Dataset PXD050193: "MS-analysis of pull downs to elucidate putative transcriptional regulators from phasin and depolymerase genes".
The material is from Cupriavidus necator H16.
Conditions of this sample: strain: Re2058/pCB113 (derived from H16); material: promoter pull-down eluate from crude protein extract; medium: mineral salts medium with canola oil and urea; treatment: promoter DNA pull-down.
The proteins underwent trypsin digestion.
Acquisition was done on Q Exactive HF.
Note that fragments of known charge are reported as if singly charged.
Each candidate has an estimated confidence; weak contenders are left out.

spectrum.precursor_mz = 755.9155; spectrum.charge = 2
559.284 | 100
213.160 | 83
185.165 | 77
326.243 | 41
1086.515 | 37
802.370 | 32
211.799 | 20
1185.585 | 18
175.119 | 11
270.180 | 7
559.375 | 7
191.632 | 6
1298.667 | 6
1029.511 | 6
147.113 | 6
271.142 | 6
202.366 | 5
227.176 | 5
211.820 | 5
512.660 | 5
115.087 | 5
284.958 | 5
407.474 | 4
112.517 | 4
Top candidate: VILVGNLGADPE[Carbamidomethyl]TR [70%]
Measured neutral mass: 1509.816 Da
Peak annotations: 175.119 -> y1; 185.165 -> a2; 213.160 -> b2; 227.176 -> internal IL; 270.180 -> internal LVG; 271.142 -> internal VGN; 326.243 -> b3; 559.284 -> y4; 802.370 -> y7; 1086.515 -> y10; 1185.585 -> y11; 1298.667 -> y12